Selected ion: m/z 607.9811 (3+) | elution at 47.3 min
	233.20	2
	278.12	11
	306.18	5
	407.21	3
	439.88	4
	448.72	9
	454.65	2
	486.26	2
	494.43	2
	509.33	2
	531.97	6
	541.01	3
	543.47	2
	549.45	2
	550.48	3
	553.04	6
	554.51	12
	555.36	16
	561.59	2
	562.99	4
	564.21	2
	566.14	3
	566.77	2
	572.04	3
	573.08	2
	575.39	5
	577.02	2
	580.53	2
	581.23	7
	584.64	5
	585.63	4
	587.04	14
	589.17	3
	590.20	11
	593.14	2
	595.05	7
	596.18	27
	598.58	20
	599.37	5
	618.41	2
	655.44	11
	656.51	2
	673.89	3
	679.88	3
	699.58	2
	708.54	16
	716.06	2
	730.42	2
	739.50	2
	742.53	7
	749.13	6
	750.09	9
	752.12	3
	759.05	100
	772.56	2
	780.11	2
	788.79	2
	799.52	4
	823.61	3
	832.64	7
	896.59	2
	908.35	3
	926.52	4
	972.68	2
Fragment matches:
m/z 598.58: y6+
m/z 655.44: y7+
m/z 742.53: y8+
m/z 799.52: y9+
m/z 896.59: y10+
m/z 448.72: y10++
m/z 562.99: y14++
m/z 679.88: y16++
m/z 708.54: y17++
m/z 759.05: y18++
m/z 832.64: y19++
m/z 555.36: y19+++
m/z 306.18: b2+
m/z 407.21: b3+
m/z 926.52: b10+
m/z 541.01: b12++
m/z 750.09: y18-H2O++
m/z 278.12: a2+
m/z 656.51: y7+ isotope
Match: [+57.0215]-TFTGPHGGGGPGSGPVGVVK, 0.80; or something unlisted, 0.20

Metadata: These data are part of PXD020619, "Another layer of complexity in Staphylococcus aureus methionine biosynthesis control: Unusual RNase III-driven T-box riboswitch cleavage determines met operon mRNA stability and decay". The specimen is from Staphylococcus aureus subsp. aureus str. Newman. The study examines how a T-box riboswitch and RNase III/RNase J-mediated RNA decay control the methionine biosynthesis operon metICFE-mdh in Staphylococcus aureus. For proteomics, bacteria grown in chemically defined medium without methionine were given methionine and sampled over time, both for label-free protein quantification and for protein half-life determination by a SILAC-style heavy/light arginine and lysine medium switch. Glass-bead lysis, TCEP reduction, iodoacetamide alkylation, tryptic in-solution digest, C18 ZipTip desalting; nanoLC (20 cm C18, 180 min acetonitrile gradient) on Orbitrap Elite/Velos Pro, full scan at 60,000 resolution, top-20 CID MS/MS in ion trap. Experimental condition: strain: Newman; material: cells; medium: chemically defined medium without methionine; treatment: methionine addition after methionine deprivation; dose: 10 mM methionine; time: 60 min after methionine addition; method: Orbitrap Elite, label-free. The peptides result from digestion with trypsin. The method of fragmentation was CID. Fragments were measured at unit resolution, so match them within 0.5 m/z.